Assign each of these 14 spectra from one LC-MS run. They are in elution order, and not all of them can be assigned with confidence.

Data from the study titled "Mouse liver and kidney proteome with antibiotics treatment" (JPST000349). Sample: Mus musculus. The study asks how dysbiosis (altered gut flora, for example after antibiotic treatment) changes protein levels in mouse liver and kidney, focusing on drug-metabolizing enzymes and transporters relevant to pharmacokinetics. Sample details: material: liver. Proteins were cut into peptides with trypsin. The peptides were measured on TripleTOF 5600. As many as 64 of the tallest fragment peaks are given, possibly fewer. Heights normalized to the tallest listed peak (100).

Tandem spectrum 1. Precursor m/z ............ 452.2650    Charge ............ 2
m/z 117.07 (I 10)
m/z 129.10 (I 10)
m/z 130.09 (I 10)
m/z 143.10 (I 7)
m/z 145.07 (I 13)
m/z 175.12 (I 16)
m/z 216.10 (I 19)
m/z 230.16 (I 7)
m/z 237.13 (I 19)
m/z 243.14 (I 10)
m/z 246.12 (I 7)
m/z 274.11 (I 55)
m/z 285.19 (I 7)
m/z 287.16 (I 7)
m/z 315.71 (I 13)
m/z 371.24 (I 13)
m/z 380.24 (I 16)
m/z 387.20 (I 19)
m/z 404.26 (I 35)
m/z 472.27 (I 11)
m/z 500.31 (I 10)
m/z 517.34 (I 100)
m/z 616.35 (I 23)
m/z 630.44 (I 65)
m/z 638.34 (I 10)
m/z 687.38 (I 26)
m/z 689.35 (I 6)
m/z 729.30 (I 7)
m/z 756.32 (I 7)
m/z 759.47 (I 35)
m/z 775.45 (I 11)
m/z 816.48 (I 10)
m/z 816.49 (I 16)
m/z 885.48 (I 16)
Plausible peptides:
1. SGELLTKR, probability 0.99
Modifications: none
Calculated mass: 902.5185 Da
Matched intensity: 56%
Protein: Bile salt export pump (Abcb11, Q9QY30)
Order not shown by the fragments: T6-K7
Assignments: y1+ = 175.12; y3+ = 404.26; y4+ = 517.34; y5+ = 630.44; y6+ = 759.47; y6++ = 380.24; y7+ = 816.49; b3+ = 274.11; y4-NH3+ = 500.31; y6-H2O++ = 371.24

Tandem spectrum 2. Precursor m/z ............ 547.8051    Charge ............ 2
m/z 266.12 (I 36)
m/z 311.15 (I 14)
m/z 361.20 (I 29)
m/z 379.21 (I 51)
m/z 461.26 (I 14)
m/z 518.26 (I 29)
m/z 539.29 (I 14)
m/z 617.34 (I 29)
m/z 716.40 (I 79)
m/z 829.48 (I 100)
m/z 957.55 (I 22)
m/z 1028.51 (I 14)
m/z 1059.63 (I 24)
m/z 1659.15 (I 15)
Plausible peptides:
1. HQLVVGSQAR, probability 0.99
Modifications: none
Calculated mass: 1093.5992 Da
Matched intensity: 86%
Protein: Urocanate hydratase (Uroc1, Q8VC12)
Order not shown by the fragments: G6-S7, Q8-R10
Assignments: y5+ = 518.26; y6+ = 617.34; y7+ = 716.40; y8+ = 829.48; y9+ = 957.55; b2+ = 266.12; b3+ = 379.21; b7++ = 361.20; b4-NH3+ = 461.26; prec-NH3++ = 539.29

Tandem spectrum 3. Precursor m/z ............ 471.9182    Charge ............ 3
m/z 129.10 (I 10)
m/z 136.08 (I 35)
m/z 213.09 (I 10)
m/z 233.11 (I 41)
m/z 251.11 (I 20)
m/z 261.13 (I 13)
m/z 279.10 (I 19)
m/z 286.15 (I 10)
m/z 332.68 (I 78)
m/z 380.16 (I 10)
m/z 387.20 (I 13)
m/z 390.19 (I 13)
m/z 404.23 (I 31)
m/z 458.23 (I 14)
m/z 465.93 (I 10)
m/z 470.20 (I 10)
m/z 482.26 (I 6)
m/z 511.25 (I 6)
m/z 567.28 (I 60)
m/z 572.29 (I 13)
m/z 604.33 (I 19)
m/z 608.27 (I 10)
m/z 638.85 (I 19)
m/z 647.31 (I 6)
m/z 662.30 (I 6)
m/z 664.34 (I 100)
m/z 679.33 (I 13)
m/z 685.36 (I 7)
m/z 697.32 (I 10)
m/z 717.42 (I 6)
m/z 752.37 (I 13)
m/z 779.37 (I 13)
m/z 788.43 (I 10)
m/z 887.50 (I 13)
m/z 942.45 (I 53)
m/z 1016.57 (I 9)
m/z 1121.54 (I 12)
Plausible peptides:
1. HPYEVAIKEEAK, probability 0.90
Modifications: none
Calculated mass: 1412.7300 Da
Matched intensity: 19%
Protein: Peroxisomal bifunctional enzyme (Ehhadh, Q9DBM2)
Order not shown by the fragments: P2-Y3, V5-A6, K8-K12
Assignments: y5+ = 604.33; y6+ = 717.42; y8+ = 887.50; y9+ = 1016.57; y11++ = 638.85; b6+ = 697.32; y4-H2O+ = 458.23; b6-H2O+ = 679.33; imm. Y = 136.08

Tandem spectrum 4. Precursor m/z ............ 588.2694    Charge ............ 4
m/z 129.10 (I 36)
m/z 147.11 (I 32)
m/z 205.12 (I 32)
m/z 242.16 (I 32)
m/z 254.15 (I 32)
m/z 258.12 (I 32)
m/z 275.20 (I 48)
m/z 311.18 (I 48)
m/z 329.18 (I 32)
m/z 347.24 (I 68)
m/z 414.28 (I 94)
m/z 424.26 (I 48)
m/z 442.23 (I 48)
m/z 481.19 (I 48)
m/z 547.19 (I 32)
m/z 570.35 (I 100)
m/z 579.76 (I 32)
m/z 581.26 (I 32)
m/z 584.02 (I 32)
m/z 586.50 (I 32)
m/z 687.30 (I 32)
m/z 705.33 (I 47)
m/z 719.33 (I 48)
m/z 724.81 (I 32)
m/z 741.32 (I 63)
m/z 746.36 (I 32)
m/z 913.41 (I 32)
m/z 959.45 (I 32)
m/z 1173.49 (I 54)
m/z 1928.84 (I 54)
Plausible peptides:
1. KFGEENHAFESDGFHNNDKK, probability 0.90
Modifications: none
Calculated mass: 2349.0410 Da
Matched intensity: 27%
Protein: Bile salt export pump (Abcb11, Q9QY30)
Order not shown by the fragments: F2-N6, H7-A8, F9-E10, S11-G13, F14-K19
Assignments: y1+ = 147.11; y10++ = 581.26; y12++ = 719.33; y19+++ = 741.32; b6+ = 705.33; b8+ = 913.41; b13++ = 724.81; b6-H2O+ = 687.30; prec-NH3++++ = 584.02

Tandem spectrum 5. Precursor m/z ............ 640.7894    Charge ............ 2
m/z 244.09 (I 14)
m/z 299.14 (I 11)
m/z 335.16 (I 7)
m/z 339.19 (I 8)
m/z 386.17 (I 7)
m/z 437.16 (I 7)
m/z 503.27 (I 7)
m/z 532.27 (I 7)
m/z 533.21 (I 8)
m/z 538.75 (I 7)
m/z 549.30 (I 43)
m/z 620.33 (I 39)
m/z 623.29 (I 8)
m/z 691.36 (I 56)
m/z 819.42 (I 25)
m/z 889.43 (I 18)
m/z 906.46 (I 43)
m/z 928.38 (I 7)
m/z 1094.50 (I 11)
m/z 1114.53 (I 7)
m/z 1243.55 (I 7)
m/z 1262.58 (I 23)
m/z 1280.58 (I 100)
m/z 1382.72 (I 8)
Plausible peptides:
1. GEGMSQAATIC(+57.02)R, probability 0.99
Modifications: carbamidomethylation on C11
Calculated mass: 1279.5649 Da
Matched intensity: 65%
Protein: Fumarylacetoacetase (Fah, P35505)
Order not shown by the fragments: G1-E2, A8-R12
Assignments: y5+ = 620.33; y6+ = 691.36; y7+ = 819.42; y8+ = 906.46; y10+ = 1094.50; b3+ = 244.09; y8-NH3+ = 889.43; y10-H2O++ = 538.75; prec+ = 1280.58

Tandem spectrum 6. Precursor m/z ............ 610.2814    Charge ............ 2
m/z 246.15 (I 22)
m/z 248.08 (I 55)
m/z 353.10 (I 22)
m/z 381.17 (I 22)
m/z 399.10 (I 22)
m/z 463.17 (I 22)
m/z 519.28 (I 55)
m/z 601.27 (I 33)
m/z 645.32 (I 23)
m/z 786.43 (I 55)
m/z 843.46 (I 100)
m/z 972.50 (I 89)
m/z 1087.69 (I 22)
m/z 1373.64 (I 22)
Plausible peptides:
1. C(+57.02)SEGPGLC(+57.02)LAR, probability 0.90
Modifications: carbamidomethylation on C1 and carbamidomethylation on C8
Calculated mass: 1218.5485 Da
Matched intensity: 59%
Protein: Deaminated glutathione amidase (Nit1, Q8VDK1)
Order not shown by the fragments: C1-S2, P5-L7, C8-R11
Assignments: y4+ = 519.28; y7+ = 786.43; y8+ = 843.46; y9+ = 972.50; prec-H2O++ = 601.27

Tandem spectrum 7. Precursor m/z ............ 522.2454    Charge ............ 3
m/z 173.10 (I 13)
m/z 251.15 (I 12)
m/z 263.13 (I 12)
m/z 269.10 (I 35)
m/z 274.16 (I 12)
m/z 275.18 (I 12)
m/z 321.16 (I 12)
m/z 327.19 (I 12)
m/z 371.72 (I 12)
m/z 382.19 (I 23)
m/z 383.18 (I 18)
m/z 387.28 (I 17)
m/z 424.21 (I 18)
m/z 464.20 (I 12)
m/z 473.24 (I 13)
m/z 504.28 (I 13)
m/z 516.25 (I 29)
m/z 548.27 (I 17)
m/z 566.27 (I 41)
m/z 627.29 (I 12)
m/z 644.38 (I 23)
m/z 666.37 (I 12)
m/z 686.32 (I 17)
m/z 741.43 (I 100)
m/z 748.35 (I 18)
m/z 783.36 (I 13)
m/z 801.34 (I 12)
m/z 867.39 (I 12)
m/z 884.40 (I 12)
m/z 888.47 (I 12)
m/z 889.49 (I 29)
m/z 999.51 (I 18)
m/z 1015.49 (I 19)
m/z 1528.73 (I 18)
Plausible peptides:
1. MHLPSPTDSNFYR, probability 0.90
Modifications: none
Calculated mass: 1563.7140 Da
Matched intensity: 30%
Protein: Epidermal growth factor receptor (Egfr, Q01279)
Order not shown by the fragments: M1-H2, P4-S5, P6-T7, S9-R13
Assignments: y5+ = 686.32; y6+ = 801.34; b2+ = 269.10; b3+ = 382.19; b5+ = 566.27; y2-NH3+ = 321.16; y7-H2O+ = 884.40; b5-H2O+ = 548.27; prec-H2O+++ = 516.25

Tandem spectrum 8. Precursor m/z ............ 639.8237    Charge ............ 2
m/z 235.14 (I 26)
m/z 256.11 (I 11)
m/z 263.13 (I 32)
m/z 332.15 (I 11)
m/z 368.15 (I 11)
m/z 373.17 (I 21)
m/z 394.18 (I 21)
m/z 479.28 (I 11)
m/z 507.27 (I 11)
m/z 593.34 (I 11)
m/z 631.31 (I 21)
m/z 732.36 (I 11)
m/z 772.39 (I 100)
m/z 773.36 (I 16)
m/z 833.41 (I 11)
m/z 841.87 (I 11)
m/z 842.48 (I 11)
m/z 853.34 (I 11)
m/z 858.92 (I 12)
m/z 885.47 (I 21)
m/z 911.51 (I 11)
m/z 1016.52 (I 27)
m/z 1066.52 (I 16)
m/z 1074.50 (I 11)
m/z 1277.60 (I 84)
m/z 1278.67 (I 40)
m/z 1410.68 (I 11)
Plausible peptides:
1. YVMLPVADQDK, probability 0.75
Assignments: y7+ = 772.39; y8+ = 885.47; y9+ = 1016.52; b2+ = 263.13; b3+ = 394.18; b4+ = 507.27; y3-NH3+ = 373.17; a2+ = 235.14; prec-NH3++ = 631.31

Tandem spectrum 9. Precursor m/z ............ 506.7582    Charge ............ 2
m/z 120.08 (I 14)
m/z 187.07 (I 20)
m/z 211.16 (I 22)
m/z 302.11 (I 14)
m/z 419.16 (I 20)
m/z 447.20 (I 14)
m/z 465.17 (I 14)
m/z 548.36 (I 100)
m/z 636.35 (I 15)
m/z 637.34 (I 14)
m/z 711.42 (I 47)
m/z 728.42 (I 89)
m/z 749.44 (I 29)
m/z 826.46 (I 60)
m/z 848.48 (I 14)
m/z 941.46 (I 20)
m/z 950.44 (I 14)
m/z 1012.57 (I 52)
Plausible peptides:
1. ADDYFLLR, probability 0.99
Modifications: none
Calculated mass: 1011.5025 Da
Matched intensity: 48%
Protein: SEC14-like protein 4 (Sec14l4, Q8R0F9)
Order not shown by the fragments: F5-R8
Assignments: y4+ = 548.36; y5+ = 711.42; y6+ = 826.46; y7+ = 941.46; b2+ = 187.07; b3+ = 302.11; b4+ = 465.17

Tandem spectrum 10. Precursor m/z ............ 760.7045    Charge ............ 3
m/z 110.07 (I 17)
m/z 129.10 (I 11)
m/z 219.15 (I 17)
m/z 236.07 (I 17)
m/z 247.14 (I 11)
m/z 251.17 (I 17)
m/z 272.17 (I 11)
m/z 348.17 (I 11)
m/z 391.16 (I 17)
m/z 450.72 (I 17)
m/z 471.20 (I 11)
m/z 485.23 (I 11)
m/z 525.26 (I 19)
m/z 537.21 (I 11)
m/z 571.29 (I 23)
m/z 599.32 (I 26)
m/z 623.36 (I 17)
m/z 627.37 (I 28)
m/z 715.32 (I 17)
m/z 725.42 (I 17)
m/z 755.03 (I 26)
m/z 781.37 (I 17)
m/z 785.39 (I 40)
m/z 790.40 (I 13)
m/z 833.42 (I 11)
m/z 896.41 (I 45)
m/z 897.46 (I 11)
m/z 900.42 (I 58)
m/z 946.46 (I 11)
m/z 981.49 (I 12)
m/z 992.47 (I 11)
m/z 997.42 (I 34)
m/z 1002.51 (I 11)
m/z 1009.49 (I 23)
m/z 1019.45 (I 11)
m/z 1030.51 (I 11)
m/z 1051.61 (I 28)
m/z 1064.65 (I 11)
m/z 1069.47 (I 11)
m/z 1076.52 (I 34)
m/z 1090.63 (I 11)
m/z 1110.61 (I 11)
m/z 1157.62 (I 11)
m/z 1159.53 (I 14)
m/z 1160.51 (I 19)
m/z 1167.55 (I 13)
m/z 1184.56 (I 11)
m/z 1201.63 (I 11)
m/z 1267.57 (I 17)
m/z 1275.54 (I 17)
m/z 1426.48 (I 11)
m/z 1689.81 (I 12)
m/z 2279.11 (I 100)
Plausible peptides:
1. KYFDQVDISNGLDWSLDHK, probability 0.90
Modifications: none
Calculated mass: 2279.0859 Da
Matched intensity: 34%
Protein: Regucalcin (Rgn, Q64374)
Order not shown by the fragments: Y2-D7, N10-L12, S15-K19
Assignments: y5+ = 599.32; y6+ = 785.39; y7+ = 900.42; y7++ = 450.72; y10+ = 1184.56; y18++ = 1076.52; b7+ = 896.41; b8+ = 1009.49; y1-H2O+ = 129.10; y10-NH3+ = 1167.55; b8-NH3+ = 992.47; prec-NH3+++ = 755.03; int FDQ = 391.16; imm. H = 110.07

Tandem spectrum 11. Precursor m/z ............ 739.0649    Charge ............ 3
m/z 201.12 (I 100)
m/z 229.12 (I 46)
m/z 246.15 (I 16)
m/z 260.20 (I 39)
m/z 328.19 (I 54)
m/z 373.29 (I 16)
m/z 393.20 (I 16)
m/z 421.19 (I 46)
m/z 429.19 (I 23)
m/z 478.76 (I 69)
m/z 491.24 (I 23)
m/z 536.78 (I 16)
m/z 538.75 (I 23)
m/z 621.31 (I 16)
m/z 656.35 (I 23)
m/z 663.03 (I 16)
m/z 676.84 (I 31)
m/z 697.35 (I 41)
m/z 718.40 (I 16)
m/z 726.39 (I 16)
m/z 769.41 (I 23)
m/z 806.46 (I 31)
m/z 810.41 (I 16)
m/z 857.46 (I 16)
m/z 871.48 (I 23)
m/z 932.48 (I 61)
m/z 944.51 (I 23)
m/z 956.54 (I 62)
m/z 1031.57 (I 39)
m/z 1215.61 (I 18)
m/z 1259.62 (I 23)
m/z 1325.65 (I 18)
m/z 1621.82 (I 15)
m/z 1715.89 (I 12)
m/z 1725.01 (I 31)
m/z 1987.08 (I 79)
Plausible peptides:
1. DIVYIGLRDVDPGEHYIIK, probability 0.90
Modifications: none
Calculated mass: 2214.1685 Da
Matched intensity: 50%
Protein: Arginase-1 (Arg1, Q61176)
Order not shown by the fragments: D1-I2, I5-D11, P12-I17, I18-K19
Assignments: y2+ = 260.20; y8+ = 956.54; y8++ = 478.76; y16++ = 944.51; y17+ = 1987.08; b2+ = 229.12; b3+ = 328.19; b4+ = 491.24; y13-NH3++ = 769.41; a2+ = 201.12; int PGEH = 421.19

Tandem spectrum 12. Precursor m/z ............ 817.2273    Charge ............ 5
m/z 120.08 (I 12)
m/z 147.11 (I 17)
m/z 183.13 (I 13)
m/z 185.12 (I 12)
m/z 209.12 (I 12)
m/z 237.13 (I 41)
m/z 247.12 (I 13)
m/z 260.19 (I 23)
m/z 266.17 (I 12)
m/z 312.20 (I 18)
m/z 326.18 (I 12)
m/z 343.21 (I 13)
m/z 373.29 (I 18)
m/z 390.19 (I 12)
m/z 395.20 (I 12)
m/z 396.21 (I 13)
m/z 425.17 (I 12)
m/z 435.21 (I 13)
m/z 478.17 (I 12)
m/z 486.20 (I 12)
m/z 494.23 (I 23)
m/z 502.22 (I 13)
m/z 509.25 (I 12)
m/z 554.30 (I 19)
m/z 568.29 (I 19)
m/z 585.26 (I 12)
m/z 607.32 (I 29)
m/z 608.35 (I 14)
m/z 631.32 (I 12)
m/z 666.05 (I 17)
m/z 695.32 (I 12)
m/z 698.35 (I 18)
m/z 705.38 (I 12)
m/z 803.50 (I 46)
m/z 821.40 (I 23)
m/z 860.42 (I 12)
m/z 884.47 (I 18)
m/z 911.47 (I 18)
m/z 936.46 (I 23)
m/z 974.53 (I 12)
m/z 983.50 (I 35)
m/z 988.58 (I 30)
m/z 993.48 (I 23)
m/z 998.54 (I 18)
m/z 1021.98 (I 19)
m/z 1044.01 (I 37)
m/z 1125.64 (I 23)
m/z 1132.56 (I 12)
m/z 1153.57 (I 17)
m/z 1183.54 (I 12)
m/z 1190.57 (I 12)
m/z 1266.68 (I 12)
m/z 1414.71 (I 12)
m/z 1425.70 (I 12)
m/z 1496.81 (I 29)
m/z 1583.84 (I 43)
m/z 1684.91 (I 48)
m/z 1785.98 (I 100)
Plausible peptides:
1. VHPDLC(+57.02)VIWVDAHTDINTPLTTSSGNLHGQPVSFLLK, probability 0.90
Modifications: carbamidomethylation on C6
Calculated mass: 4081.0731 Da
Matched intensity: 46%
Protein: Arginase-1 (Arg1, Q61176)
Order not shown by the fragments: V1-V7, I8-I16, P19-L20, S24-L27, G29-Q30, P31-F34, L36-K37
Assignments: y2+ = 260.19; y3+ = 373.29; y7+ = 803.50; y9+ = 988.58; y10+ = 1125.64; y14+ = 1496.81; y15+ = 1583.84; y16+ = 1684.91; y17+ = 1785.98; y19++ = 998.54; b7+ = 821.40; b16++ = 936.46; b17++ = 993.48; b18++ = 1044.01; y17-H2O++ = 884.47; b21-H2O++ = 1190.57; imm. F = 120.08

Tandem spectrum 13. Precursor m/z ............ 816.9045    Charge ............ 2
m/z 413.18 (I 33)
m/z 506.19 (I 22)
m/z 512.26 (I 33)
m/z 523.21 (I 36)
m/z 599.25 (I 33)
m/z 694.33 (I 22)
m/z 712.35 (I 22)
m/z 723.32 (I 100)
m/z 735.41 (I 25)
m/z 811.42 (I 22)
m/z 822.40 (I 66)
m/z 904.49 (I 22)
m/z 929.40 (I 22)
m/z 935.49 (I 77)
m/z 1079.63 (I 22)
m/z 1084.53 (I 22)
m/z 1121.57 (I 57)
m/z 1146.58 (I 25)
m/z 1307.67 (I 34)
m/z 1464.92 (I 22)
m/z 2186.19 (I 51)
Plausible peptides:
1. VPEWWLVTVGC(+57.02)MR, probability 0.90
Modifications: carbamidomethylation on C11
Calculated mass: 1631.7952 Da
Matched intensity: 57%
Protein: Acyl-coenzyme A synthetase ACSM1, mitochondrial (Acsm1, Q91VA0)
Order not shown by the fragments: V1-W4, T8-V9, G10-R13
Assignments: y4+ = 523.21; y6+ = 723.32; y7+ = 822.40; y8+ = 935.49; y9+ = 1121.57; b6+ = 811.42; y4-NH3+ = 506.19; int PEW = 413.18; int PEWWL = 712.35

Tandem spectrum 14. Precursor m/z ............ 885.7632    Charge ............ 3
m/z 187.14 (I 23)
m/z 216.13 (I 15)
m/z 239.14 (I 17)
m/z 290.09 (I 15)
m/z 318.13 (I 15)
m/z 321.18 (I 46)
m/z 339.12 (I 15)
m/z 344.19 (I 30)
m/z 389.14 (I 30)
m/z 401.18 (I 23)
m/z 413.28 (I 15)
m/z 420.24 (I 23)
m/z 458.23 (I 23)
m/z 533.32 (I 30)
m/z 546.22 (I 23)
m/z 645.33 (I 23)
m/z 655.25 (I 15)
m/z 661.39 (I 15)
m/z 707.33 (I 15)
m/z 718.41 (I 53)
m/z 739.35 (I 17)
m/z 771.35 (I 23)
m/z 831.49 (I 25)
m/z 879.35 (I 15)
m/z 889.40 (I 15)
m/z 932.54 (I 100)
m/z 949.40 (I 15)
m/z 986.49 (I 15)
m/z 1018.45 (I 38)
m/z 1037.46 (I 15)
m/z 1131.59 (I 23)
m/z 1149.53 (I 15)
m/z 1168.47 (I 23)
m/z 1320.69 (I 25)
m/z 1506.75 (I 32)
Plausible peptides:
1. TIELSDDDFLGEC(+57.02)EVTLGQIVSSK, probability 0.90
Modifications: carbamidomethylation on C13
Calculated mass: 2654.2633 Da
Matched intensity: 51%
Protein: Copine-3 (Cpne3, Q8BT60)
Order not shown by the fragments: T1-L10, G11-E12, C13-V15, S22-K24
Assignments: y3+ = 321.18; y4+ = 420.24; y5+ = 533.32; y6+ = 661.39; y7+ = 718.41; y8+ = 831.49; y9+ = 932.54; y12+ = 1320.69; y14+ = 1506.75; b10+ = 1149.53; y2-H2O+ = 216.13; b9-H2O+ = 1018.45; a2+ = 187.14